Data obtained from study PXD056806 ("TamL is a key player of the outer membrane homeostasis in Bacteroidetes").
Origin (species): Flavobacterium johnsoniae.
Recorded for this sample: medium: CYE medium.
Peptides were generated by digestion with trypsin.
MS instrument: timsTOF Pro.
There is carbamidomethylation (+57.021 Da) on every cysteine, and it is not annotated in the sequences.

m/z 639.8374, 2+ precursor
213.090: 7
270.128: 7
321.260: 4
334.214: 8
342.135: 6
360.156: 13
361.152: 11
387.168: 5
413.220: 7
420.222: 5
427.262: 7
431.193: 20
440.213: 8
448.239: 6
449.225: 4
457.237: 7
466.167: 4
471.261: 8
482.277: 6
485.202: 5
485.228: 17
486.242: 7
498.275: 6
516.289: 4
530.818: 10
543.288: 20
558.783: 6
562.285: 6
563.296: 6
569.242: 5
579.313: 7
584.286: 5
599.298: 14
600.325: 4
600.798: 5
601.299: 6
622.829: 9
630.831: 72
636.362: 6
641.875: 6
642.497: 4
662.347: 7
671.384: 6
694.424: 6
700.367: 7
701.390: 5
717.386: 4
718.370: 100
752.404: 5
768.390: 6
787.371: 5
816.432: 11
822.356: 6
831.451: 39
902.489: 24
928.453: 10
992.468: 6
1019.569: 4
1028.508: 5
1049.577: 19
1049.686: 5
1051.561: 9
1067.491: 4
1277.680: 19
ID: QTFALGVNDVSK
How sure: 90%
PTMs: none | Chemical formula: C56H91N15O19 | Mass error: -1.0 ppm | Share of listed intensity explained: 54% | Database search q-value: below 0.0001 | Taxon: Flavobacterium johnsoniae | Measured neutral mass: 1277.660 Da | Residues the ladder does not order: Q1-T2, A4-L5, G6-V7, D9-K12
Assigned peaks: 213.090 (b_2-NH3) | 360.156 (b_3-NH3) | 431.193 (b_4-NH3) | 448.239 (y_4) | 516.289 (y_10-H2O²⁺) | 543.288 (b_5-H2O) | 562.285 (y_5) | 600.325 (b_6-H2O) | 601.299 (b_6-NH3) | 630.831 (precursor-H2O²⁺) | 700.367 (b_7-NH3) | 717.386 (b_7) | 718.370 (y_7) | 831.451 (b_8) | 902.489 (y_9) | 928.453 (b_9-H2O) | 1028.508 (b_10-NH3) | 1049.577 (y_10)